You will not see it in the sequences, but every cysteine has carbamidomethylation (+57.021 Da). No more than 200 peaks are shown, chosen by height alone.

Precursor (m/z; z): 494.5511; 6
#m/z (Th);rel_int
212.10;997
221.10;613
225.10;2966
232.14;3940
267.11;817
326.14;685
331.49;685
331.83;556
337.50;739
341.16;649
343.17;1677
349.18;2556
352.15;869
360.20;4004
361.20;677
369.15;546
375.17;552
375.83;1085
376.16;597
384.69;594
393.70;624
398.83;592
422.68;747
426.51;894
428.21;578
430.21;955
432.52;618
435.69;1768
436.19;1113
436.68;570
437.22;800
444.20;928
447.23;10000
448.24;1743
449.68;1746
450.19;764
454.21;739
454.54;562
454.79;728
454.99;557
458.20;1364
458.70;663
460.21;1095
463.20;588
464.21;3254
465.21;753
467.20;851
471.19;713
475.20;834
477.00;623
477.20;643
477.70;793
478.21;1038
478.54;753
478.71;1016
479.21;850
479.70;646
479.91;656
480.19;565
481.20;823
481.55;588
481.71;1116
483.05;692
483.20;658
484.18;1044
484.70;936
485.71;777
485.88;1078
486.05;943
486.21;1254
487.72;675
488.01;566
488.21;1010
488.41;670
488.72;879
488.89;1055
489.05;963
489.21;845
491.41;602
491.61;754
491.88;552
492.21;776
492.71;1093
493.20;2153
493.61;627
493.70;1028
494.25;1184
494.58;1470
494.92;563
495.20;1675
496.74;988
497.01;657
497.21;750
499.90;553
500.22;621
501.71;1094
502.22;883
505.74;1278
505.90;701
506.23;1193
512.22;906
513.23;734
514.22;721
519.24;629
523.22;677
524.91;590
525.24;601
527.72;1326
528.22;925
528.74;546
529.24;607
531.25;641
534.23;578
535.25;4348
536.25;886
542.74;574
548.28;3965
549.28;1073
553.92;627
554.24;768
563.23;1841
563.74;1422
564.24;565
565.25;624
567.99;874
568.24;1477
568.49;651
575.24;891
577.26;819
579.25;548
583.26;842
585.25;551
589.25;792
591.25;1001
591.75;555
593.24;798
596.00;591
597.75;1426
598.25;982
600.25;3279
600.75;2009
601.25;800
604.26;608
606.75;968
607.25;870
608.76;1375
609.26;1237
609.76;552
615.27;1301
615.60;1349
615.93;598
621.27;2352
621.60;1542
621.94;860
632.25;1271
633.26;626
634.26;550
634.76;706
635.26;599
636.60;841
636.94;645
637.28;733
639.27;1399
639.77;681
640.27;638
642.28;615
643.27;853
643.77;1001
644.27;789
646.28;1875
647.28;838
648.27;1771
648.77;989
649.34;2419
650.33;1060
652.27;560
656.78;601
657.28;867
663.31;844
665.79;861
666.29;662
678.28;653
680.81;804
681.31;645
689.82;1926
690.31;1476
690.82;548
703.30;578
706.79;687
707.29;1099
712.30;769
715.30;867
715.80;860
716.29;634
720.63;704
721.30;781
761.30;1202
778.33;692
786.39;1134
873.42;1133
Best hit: (+26)-QGYHHEHSVDSSGHSGSHHSHTTSQGR
Conf.: 0.90
PTMs: an acetaldehyde adduct on the N-terminus; Calculated monoisotopic mass: 2961.2636 Da; Mass error: -0.2 ppm; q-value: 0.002; Protein match: Filaggrin (FLG, P20930); Taxon: Homo sapiens
Fragment matches: 447.23 (y4) | 360.20 (y3) | 548.28 (y5) | 232.14 (y2) | 600.25 (b10-NH3(2+)) | 225.10 (internal-HS) | 621.27 (y18(3+)) | 600.75 (b10-NH3(2+) M+1) | 689.82 (y13(2+)) | 449.68 (b7-NH3(2+)) | 448.24 (y4 M+1) | 343.17 (y3-NH3) | 621.60 (y18(3+) M+1) | 690.31 (y13(2+) M+1) | 608.76 (b10(2+)) | 458.20 (b7(2+)) | 505.74 (y9(2+)) | 632.25 (b5-NH3) | 609.26 (b10(2+) M+1) | 761.30 (b6-NH3) | 506.23 (y14(3+) M+1) | 786.39 (y7) | 873.42 (y8) | 460.21 (y13(3+)) | 501.71 (b8(2+)) | 492.71 (b8-H2O(2+)) | 549.28 (y5 M+1) | 643.77 (b11-NH3(2+)) | 212.10 (b2) | 496.74 (y9-H2O(2+)) | 430.21 (y4-NH3) | 512.22 (b4) | 502.22 (b8(2+) M+1) | 715.30 (b13-H2O(2+)) | 621.94 (y18(3+) M+2) | 715.80 (b13-H2O(2+) M+1) | 643.27 (b11-H2O(2+)) | 267.11 (internal-HE) | 680.81 (y13-H2O(2+)) | 601.25 (b10-NH3(2+) M+2) | 644.27 (b11-NH3(2+) M+1) | 450.19 (b7-NH3(2+) M+1) | 337.50 (y9(3+)) | 505.90 (y14(3+)) | 778.33 (b6) | 361.20 (y3 M+1) | 458.70 (b7(2+) M+1) | 483.20 (b13(3+)) | 681.31 (y13-H2O(2+) M+1) | 531.25 (y5-NH3) | 553.92 (y16(3+)) | 633.26 (b5-NH3 M+1) | 393.70 (y7(2+)) | 525.24 (y15(3+) M+1) | 384.69 (y7-H2O(2+)) | 524.91 (y15(3+)) | 428.21 (y8-H2O(2+)) | 542.74 (b9-NH3(2+)) | 375.17 (b3) | 609.76 (b10(2+) M+2) | 690.82 (y13(2+) M+2) | 369.15 (internal-SSGH)

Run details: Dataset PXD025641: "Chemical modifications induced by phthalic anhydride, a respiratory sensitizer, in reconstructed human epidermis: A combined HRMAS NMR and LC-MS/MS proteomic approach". The biological material was derived from Homo sapiens. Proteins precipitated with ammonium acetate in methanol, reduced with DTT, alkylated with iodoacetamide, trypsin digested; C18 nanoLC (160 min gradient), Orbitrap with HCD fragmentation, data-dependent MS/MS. enzyme=trypsin. Which instrument? Q Exactive HF.